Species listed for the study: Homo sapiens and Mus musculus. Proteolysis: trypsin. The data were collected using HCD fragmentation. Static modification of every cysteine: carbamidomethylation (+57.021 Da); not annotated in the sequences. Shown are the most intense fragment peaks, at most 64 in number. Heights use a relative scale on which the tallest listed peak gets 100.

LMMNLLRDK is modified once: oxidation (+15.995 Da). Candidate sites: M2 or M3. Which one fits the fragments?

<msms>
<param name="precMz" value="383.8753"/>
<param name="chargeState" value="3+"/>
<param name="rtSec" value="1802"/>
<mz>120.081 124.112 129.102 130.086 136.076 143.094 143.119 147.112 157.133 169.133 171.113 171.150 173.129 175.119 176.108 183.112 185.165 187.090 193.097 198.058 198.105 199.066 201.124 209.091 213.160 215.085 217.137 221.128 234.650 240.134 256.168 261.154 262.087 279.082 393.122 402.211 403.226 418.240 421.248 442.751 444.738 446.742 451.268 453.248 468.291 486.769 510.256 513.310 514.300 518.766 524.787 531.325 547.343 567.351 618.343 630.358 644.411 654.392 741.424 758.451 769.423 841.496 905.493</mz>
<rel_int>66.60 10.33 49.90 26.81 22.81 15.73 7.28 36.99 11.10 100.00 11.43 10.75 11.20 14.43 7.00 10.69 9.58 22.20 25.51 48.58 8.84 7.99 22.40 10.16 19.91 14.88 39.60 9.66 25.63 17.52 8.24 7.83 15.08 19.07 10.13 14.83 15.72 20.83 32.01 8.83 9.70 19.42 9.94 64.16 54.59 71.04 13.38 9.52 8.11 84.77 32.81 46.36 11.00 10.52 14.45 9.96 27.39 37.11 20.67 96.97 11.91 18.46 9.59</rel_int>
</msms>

LMM[Oxidation]NLLRDK, modified at M3. ion(s): y7^2 at 453.248 and y7 at 905.493 | fits: M3 | does not fit: M2.

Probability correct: 0.99
Labelled peaks: 758.45 is y6; 518.77 is y8^2; 486.77 is y8-CH4SO^2; 453.25 is y7^2; 129.10 is y1-H2O; 531.33 is y4; 217.14 is a2; 147.11 is y1; 421.25 is y7-CH4SO^2; 644.41 is y5; 130.09 is y1-NH3; 418.24 is y3; 741.42 is y6-NH3; 510.26 is y8-NH3^2; 393.12 is int. MM[Oxidation]N; 444.74 is b7^2; 905.49 is y7; 513.31 is y4-H2O; 514.30 is y4-NH3